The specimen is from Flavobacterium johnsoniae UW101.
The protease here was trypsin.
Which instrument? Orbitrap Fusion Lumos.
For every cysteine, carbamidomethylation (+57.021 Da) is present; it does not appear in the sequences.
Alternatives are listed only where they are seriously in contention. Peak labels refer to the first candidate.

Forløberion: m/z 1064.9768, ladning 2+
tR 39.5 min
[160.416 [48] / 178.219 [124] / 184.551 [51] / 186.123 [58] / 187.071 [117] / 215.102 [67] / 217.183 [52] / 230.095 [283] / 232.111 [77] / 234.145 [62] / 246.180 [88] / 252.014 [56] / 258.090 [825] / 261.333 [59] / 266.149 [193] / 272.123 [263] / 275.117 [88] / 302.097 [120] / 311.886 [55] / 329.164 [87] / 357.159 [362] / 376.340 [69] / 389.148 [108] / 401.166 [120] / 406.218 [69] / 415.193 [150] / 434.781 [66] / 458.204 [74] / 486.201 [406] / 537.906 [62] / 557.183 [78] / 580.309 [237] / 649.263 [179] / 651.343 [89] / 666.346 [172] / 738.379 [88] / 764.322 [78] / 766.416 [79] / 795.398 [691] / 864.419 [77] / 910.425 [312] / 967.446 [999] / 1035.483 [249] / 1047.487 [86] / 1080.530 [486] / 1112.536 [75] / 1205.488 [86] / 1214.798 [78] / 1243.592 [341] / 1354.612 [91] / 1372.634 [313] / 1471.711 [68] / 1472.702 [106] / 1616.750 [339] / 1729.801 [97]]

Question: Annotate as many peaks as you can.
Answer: 246.180 y_2; 580.309 y_5; 651.343 y_6; 738.379 y_7; 795.398 y_8; 910.425 y_9; 967.446 y_10; 1080.530 y_11; 1243.592 y_12; 1372.634 y_13; 1471.711 y_14; 215.102 b_2; 272.123 b_3; 401.166 b_4; 187.071 int(GE); 230.095 int(PC-CO); 258.090 int(PC); 302.097 int(DGE); 357.159 int(PCV); 389.148 int(CVE); 486.201 int(EPCV); 649.263 int(PCVEY); 1472.702 y_14 M+1

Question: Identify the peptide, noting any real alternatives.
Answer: VDGEPCVEYLGN(+0.98)GSAGNYVK [secure, 99%]

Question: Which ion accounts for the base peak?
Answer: The peak at m/z 967.446 is y_10: the last 10 residues (GNGSAGNYVK), charge 1+.

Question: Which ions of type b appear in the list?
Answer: b2, b3 and b4.

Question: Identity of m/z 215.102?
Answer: m/z: 215.102 | Ion: b_2 | Description: the first 2 residues (VD), charge 1+